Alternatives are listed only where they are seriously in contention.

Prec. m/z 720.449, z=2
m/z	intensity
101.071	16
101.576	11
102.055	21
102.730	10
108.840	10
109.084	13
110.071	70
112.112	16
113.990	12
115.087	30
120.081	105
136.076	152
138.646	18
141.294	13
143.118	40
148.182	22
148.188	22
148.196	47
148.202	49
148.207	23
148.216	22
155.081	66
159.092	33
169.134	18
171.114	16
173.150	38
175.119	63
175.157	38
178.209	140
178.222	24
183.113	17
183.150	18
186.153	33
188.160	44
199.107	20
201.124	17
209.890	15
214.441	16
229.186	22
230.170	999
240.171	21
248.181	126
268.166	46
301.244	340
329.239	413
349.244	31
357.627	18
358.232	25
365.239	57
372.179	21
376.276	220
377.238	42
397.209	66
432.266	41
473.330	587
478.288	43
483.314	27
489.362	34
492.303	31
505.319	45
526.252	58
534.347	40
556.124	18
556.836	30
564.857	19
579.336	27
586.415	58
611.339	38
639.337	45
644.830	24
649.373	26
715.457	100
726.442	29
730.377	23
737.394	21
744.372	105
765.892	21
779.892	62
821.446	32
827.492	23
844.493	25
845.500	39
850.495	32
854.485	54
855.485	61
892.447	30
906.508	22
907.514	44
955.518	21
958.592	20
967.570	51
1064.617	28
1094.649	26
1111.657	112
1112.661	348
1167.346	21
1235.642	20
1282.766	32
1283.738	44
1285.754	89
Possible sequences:
- (+229.16)-VPGLEELPK(+229.16), probability 99%
Mods: a TMT 6/10/11-plex tag on the N-terminus and a TMT 6/10/11-plex tag on K9 | Formula: C61[13C]8H116N12[15N]2O18 | Theoretical neutral mass: 1438.8801 Da | Bonds covered: 7 of 8 | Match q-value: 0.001 | Observed mass: 1438.883 Da | Order not fixed by the main ion series: P2-G3
Peaks accounted for:
- 230.170: cleaved tag
- 473.330: y2
- 329.239: b1
- 301.244: a1
- 376.276: y1
- 1111.657: y8
- 715.457: y4
- 397.209: int PGLE
- 526.252: int PGLEE
- 586.415: y3
- 854.485: b6
- 967.570: b7
- 268.166: int PGL
- 639.337: int PGLEEL
- 1064.617: b8
- 483.314: b3
- 844.493: y5
- 358.232: y4^2+
- 102.055: immonium E
- 372.179: int LEE

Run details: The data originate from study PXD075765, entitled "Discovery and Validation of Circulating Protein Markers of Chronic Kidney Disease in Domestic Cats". The sample originates from Felis catus. Digestion: trypsin. Instrument of acquisition: Orbitrap Fusion Lumos.